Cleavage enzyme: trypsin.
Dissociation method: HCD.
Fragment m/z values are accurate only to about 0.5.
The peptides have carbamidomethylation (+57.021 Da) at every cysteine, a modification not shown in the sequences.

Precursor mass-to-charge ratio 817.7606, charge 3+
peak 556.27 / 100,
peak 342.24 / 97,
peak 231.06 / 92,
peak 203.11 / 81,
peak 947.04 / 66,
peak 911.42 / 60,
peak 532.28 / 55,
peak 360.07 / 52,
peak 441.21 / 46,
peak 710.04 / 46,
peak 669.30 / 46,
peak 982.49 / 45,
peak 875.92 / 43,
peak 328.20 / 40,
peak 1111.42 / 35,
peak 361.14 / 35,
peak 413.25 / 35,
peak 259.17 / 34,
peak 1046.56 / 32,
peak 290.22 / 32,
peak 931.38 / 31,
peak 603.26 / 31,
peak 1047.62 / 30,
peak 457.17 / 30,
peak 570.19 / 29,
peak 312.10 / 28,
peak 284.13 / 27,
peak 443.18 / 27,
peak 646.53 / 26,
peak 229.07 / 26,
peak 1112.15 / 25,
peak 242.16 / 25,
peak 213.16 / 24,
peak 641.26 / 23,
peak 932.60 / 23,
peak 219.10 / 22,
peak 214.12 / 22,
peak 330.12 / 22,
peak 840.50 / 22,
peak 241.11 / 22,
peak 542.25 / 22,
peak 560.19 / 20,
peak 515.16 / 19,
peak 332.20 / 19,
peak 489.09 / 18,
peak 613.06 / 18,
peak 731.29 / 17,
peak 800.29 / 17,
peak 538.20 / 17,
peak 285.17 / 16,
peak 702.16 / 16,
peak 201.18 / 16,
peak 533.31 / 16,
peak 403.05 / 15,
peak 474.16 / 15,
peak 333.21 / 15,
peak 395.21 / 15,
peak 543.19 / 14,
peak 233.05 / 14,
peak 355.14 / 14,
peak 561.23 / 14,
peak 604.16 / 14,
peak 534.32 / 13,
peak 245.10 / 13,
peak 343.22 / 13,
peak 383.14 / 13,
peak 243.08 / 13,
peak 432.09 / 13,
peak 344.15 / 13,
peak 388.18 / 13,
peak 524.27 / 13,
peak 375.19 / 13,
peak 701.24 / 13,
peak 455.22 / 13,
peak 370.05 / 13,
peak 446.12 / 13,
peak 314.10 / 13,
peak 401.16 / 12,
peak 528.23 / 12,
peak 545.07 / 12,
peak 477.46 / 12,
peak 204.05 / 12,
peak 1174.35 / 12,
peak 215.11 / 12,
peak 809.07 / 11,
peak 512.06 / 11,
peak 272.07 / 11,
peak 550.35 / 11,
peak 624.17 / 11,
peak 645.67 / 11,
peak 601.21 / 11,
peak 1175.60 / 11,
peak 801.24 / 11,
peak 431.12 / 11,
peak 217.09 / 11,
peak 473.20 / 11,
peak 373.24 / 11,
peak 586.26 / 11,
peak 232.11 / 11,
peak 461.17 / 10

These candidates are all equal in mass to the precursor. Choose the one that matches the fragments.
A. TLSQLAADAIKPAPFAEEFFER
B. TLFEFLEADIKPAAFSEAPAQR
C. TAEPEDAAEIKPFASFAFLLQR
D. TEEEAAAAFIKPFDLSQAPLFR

D: TEEEAAAAFIKPFDLSQAPLFR. Compare the matched b and y ions: 8 for A, 7 for B, 2 for C and 18 for D.

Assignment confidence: 99%
Peak assignments:
203.11	a2+
231.06	b2+
360.07	b3+
489.09	b4+
532.28	y4+
533.31	y4+ isotope
560.19	b5+
586.26	y5-NH3+
603.26	y5+
604.16	y5+ isotope
702.16	b7+
710.04	y12++
731.29	y6+
875.92	y15++
911.42	y16++
931.38	y8+
982.49	y18++
1046.56	y9+
1111.42	y20++
1175.60	y21++ or y10-H2O+